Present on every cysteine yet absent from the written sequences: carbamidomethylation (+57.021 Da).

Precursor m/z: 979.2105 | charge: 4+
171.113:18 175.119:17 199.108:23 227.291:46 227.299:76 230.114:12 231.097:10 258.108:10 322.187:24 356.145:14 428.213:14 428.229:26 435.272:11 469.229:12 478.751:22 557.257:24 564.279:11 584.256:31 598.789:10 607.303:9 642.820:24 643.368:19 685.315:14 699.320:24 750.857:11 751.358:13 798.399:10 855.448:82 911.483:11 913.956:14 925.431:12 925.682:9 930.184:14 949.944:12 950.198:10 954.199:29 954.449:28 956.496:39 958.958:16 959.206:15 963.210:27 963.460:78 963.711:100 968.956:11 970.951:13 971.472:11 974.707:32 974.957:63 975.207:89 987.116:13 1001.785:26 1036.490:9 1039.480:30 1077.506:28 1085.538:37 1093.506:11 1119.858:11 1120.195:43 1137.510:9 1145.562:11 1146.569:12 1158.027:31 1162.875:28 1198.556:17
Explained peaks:
mz,ion
171.11,a2
175.12,y1
199.11,b2
230.11,int(TQ)
231.10,int(ET)
258.11,int(QE)
322.19,y2
428.21,b4
428.23,y7++
435.27,y3
478.75,y8++
557.26,b5
598.79,y10-NH3++
607.30,y10++
642.82,y11++
643.37,y5
685.32,b6
750.86,y13++
751.36,y13++ iso1
798.40,b7
855.45,y7
911.48,b8
913.96,b18++
956.50,y8
963.21,precursor-CH4SO++++
963.46,precursor-CH4SO++++ iso1
963.71,precursor-CH4SO++++ iso2
971.47,b19++
974.71,precursor-H2O++++
974.96,precursor-NH3++++
975.21,precursor-NH3++++ iso1
1001.79,y28+++
1039.48,y29+++
1085.54,y9
1093.51,b21++
1119.86,y31+++
1120.20,y31+++ iso1
1158.03,b22++
1162.88,y32+++
1198.56,b23-H2O++
Candidate: TPTQEQLLAAAM[Oxidation]AAARGEDEDEVSEAQETPDHAIFR - 0.99
Modified residues: oxidation on M12
Precursor mass error: +1.5 ppm
Bond coverage: 20 of 35
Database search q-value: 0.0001

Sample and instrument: Sample origin: Homo sapiens. The protein sample was treated with trypsin for digestion. Instrument = Orbitrap Exploris 480; fragmentation = HCD.